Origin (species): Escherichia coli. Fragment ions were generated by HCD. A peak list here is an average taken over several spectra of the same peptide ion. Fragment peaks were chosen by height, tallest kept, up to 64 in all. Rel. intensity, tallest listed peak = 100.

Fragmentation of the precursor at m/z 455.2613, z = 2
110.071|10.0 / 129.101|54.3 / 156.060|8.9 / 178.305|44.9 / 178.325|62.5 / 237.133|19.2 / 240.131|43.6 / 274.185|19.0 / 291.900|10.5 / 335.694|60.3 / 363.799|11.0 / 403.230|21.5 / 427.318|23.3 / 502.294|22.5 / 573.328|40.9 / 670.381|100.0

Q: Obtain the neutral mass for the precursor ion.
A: 908.508 Da, where the mass equals 2 times (m/z − 1.00728).

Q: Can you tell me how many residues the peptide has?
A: A total of 8 residues.

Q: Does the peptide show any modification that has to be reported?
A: Yes, report cyclisation to pyroglutamate on E1.

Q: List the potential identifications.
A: E(pyro)KPAVEVR
Assignment confidence: almost certain, 99%

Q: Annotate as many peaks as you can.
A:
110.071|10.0 unknown / 129.101|54.3 unknown / 156.060|8.9 unknown / 178.305|44.9 unknown / 178.325|62.5 unknown / 237.133|19.2 unknown / 240.131|43.6 b2 / 274.185|19.0 y2 / 291.900|10.5 unknown / 335.694|60.3 y6(2+) / 363.799|11.0 unknown / 403.230|21.5 y3 / 427.318|23.3 unknown / 502.294|22.5 y4 / 573.328|40.9 y5 / 670.381|100.0 y6

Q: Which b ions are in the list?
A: b2.

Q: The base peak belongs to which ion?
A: The peak at m/z 670.381 belongs to y6, i.e. the last 6 residues (PAVEVR), charge 1+.

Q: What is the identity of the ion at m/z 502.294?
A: The ion y4 gives the peak at m/z 502.294; it corresponds to the last 4 residues (VEVR), charge 1+.